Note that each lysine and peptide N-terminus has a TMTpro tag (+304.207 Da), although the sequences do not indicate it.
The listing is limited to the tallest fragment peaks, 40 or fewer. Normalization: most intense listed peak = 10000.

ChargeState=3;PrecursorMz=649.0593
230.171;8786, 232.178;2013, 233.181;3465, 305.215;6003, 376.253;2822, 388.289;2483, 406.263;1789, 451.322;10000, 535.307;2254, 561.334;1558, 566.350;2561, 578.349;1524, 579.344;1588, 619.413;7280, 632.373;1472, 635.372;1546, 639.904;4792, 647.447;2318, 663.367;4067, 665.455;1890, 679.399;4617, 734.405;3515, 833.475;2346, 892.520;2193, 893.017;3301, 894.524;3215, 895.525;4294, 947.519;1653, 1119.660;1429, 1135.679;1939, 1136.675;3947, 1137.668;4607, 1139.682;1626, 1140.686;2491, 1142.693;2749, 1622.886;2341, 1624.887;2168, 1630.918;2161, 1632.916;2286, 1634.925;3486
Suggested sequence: TEQAVNKDK
Confidence: 0.99
Molecular formula: C66[13C]21H148N16[15N]6O26 | Monoisotopic mass: 1944.1462 Da | Mass error: +5.1 ppm | Explained intensity: 28% | Cleavages seen: 8 of 8 | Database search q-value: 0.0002 | Species: Mus musculus | Measured neutral mass: 1944.156 Da | Order taken from the database: none
Annotated peaks: 305.215 is tag ion; 406.263 is b1; 451.322 is y1; 535.307 is b2; 566.350 is y2; 635.372 is a3; 663.367 is b3; 734.405 is b4; 833.475 is b5; 947.519 is b6

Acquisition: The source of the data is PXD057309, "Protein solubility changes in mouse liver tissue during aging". The sample comes from Mus musculus. Sample conditions: run type: fraction series; material: liver; fraction: 40. Digestion: trypsin. Acquired on Orbitrap Exploris 480 with HCD.